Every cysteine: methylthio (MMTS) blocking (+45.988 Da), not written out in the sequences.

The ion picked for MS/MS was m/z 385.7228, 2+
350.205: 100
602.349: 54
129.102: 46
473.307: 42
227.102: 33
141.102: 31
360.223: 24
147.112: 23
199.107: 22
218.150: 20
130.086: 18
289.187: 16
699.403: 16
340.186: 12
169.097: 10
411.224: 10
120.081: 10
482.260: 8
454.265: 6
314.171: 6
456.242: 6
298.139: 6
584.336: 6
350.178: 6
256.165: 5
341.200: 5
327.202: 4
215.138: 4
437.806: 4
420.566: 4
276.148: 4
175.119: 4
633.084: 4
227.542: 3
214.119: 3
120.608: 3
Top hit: APELAAAK, probability 99%
PTMs: none
Theoretical neutral mass: 769.4334 Da
Error: -3.1 ppm
Cleavages seen: 7 of 7
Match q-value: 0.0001
Source protein: Protein kinase domain-containing protein (AXG93_3943s1050, A0A176WD77)
Protein positions: 1049-1056
Organism: Marchantia polymorpha
Order not fixed by the main ion series: none
Interpreted peaks:
350.205: 100 y7++
602.349: 54 y6
129.102: 46 y1-H2O
473.307: 42 y5
227.102: 33 PE internal
141.102: 31 a2
360.223: 24 y4
147.112: 23 y1
199.107: 22 PE-CO internal
218.150: 20 y2
130.086: 18 y1-NH3
289.187: 16 y3
699.403: 16 y7
340.186: 12 PEL internal
169.097: 10 b2
411.224: 10 b4
120.081: 10 none
482.260: 8 b5
454.265: 6 a5
314.171: 6 ELA internal
456.242: 6 none
298.139: 6 b3
584.336: 6 y6-H2O
350.178: 6 none
256.165: 5 LAA internal
341.200: 5 y7-H2O++
327.202: 4 LAAA internal
215.138: 4 none
437.806: 4 none
420.566: 4 none
276.148: 4 none
175.119: 4 none
633.084: 4 none
227.542: 3 none
214.119: 3 AAA internal
120.608: 3 none

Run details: The sample material stems from Marchantia polymorpha. Proteins were cut into peptides with trypsin. The spectra come from Orbitrap Exploris 480, and fragmentation was by HCD.